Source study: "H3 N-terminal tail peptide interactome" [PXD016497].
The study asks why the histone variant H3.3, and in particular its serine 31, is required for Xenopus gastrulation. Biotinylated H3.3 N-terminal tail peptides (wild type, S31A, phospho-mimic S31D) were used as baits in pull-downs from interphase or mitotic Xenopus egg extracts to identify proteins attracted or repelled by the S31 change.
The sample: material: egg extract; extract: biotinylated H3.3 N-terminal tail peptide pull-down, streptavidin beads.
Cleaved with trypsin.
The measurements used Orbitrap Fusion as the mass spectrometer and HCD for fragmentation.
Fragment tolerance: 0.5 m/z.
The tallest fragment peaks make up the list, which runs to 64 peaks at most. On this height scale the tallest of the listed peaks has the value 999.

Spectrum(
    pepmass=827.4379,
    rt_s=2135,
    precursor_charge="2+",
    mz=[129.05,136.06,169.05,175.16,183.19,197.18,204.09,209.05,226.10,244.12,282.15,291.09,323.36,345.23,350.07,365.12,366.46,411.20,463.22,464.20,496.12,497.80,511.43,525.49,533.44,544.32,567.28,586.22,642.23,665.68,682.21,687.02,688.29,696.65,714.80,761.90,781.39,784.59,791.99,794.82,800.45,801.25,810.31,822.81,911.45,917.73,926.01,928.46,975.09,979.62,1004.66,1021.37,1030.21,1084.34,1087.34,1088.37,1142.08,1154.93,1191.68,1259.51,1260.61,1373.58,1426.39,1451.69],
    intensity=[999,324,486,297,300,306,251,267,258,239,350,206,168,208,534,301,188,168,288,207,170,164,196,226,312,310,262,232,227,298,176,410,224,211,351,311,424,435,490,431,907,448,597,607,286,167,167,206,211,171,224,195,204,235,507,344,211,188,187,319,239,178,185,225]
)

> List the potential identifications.
APLLGDGPRPFNQSGK [confident]

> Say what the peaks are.
129.05,y1-H2O+
169.05,b2+
204.09,y2+
282.15,b3+
291.09,y3+
533.44,y5+
544.32,y10++
567.28,b6+
687.02,y13++
791.99,y15++
1087.34,y10+
1088.37,y10+ isotope
1259.51,y12+
1260.61,y12+ isotope

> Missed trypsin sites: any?
Zero.